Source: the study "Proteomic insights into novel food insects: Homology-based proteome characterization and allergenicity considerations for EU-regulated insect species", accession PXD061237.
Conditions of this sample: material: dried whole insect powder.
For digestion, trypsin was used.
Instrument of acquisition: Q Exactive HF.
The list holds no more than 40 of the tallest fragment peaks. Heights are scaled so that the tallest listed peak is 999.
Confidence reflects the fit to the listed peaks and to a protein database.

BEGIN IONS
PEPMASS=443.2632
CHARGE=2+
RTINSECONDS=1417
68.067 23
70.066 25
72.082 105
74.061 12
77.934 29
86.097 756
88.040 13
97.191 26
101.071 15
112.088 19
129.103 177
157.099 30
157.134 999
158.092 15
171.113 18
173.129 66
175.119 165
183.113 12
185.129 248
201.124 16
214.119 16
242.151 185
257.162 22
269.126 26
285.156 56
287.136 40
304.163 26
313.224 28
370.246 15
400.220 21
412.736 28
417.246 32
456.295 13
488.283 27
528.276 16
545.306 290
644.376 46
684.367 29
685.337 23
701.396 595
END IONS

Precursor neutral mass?
Mass (neutral) 884.512 Da, computed as (m/z − 1.00728) × 2.

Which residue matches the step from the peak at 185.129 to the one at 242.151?
Gap of 57.022 observed, consistent with residue mass 57.021 for glycine (G).

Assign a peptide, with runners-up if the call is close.
AIGVGAIER (confident)

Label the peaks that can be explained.
ion	m/z
imm(V)	72.082
imm(L/I)	86.097
imm(R-NH3)	112.088
int GV-CO	129.103
int GV	157.099
a2	157.134
y1-NH3	158.092
int IG	171.113
y1	175.119
b2	185.129
int GVG	214.119
b3	242.151
int GVGA	285.156
y2-NH3	287.136
y2	304.163
y3-NH3	400.220
y3	417.246
y4	488.283
y5-NH3	528.276
y5	545.306
y6	644.376
y7-NH3	684.367
y7	701.396